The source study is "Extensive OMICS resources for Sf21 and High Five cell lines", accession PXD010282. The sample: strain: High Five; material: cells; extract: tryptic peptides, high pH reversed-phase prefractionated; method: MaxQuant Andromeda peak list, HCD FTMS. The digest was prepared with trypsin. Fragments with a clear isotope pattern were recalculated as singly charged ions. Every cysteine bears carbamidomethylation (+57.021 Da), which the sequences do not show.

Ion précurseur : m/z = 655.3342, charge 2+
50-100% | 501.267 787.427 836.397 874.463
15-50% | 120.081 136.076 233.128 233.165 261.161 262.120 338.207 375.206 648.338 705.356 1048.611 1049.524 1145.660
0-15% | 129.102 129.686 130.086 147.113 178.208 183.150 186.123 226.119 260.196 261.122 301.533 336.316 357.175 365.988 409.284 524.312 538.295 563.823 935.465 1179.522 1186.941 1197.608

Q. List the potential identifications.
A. IFNVMGFPQEK
Conf.: near certain

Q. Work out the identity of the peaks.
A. 120.081 (immonium F) | 129.102 (y1-H2O+) | 130.086 (y1-NH3+) | 147.113 (y1+) | 226.119 (int(PQ)) | 233.165 (a2+) | 261.161 (b2+) | 262.120 (int(FN)) | 375.206 (b3+) | 501.267 (y4+) | 648.338 (y5+) | 705.356 (y6+) | 836.397 (y7+) | 935.465 (y8+)

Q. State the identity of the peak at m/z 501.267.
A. The peak at m/z 501.267 is y4+: the last 4 residues (PQEK), charge 1+.

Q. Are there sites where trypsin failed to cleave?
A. No site was missed.

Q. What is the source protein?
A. Cyclin-dependent kinase 8 (LOC118276426, A0A9R0EPW4, Spodoptera frugiperda), residues 269 to 279 (other genes whose proteins hold it: 2).